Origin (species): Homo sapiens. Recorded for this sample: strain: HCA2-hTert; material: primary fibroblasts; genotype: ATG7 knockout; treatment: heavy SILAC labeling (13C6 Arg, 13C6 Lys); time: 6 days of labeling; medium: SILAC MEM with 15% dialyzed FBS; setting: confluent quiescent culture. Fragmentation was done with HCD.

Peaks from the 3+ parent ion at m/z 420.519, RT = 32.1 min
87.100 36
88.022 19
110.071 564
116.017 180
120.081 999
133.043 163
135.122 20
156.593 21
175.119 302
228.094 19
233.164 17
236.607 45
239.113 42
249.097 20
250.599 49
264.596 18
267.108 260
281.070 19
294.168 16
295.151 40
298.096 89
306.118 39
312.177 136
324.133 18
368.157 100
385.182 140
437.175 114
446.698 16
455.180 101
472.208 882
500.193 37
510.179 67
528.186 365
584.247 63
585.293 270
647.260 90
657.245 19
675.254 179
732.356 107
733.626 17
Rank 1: HETC(+57.02)FIC(+57.02)HR, probability 99%
Modifications: carbamidomethylation on C4 and carbamidomethylation on C7 | Chemical formula: C52H78N18O15S2 | Calculated monoisotopic mass: 1258.5335 Da | Explained intensity: 87% | Backbone bonds with an ion: 7 of 8 | Protein match: Four and a half LIM domains protein 2 (FHL2, Q14192) | Location: 123-131 | Neutral mass: 1258.535 Da
Explained peaks:
87.100 36 unassigned
88.022 19 unassigned
110.071 564 immonium H
116.017 180 unassigned
120.081 999 immonium F
133.043 163 immonium C(cam)
135.122 20 unassigned
156.593 21 y2++
175.119 302 y1
228.094 19 y3-NH3++
233.164 17 unassigned
236.607 45 y3++
239.113 42 a2
249.097 20 b2-H2O
250.599 49 unassigned
264.596 18 b4++
267.108 260 b2
281.070 19 unassigned
294.168 16 y2-H2O
295.151 40 y2-NH3
298.096 89 internal C(+57.02)H
306.118 39 unassigned
312.177 136 y2
324.133 18 unassigned
368.157 100 b3
385.182 140 unassigned
437.175 114 unassigned
446.698 16 y6++
455.180 101 y3-NH3
472.208 882 y3
500.193 37 a4
510.179 67 b4-H2O
528.186 365 b4
584.247 63 unassigned
585.293 270 y4
647.260 90 a5
657.245 19 b5-H2O
675.254 179 b5
732.356 107 y5
733.626 17 unassigned